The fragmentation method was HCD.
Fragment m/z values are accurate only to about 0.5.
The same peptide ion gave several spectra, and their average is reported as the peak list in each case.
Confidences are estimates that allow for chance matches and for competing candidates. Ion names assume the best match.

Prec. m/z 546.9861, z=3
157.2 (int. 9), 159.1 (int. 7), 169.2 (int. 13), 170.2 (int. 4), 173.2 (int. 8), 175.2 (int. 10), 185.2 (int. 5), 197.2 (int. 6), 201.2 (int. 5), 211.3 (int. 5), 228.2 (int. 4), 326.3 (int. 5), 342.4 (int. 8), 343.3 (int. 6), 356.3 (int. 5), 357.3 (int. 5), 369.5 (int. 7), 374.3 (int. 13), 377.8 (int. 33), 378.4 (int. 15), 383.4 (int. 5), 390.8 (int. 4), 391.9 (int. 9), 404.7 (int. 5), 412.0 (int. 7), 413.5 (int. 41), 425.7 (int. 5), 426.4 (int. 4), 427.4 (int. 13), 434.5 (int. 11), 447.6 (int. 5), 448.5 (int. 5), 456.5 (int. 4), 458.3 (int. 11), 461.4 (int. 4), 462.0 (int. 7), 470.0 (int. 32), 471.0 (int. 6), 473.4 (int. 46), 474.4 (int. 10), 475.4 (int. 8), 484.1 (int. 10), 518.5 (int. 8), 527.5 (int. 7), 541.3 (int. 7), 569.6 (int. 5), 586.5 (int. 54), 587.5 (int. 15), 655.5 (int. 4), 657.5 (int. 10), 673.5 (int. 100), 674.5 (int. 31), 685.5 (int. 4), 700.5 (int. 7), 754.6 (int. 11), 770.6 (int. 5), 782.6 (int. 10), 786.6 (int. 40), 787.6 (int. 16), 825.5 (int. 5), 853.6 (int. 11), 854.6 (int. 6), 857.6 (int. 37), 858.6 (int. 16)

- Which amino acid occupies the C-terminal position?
  Arginine [R].

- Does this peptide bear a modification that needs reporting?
  No, nothing to report.

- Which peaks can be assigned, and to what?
  y(1) (175.2) | y(3) (374.3) | y(4) (473.4) | y(5) (586.5) | y(6) (673.5) | y(7) (786.6) | y(8) (857.6) | b(3) (458.3) | b(5)^2+ (342.4) | b(6) (782.6) | b(6)^2+ (391.9) | b(7) (853.6) | b(7)^2+ (427.4) | b(8)^2+ (484.1) | y(1)-H2O (157.2) | y(2)-H2O (228.2) | y(3)-H2O (356.3) | y(3)-NH3 (357.3) | y(9)-H2O^2+ (470.0) | b(2)-NH3 (326.3) | a(6) (754.6) | b(9)-H2O^2+ or y(10)-H2O^2+ (518.5) | y(4) isotope (474.4) | y(5) isotope (587.5) | y(6) isotope (674.5) | y(7) isotope (787.6) | b(7) isotope (854.6) | y(8) isotope (858.6)

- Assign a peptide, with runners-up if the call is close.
  WRDKPVALSIVQAR, secure, 99%

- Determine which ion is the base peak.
  m/z 673.5 = y(6); the last 6 residues (SIVQAR), charge 1+.

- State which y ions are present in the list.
  y1, y3, y4, y5, y6, y7 and y8.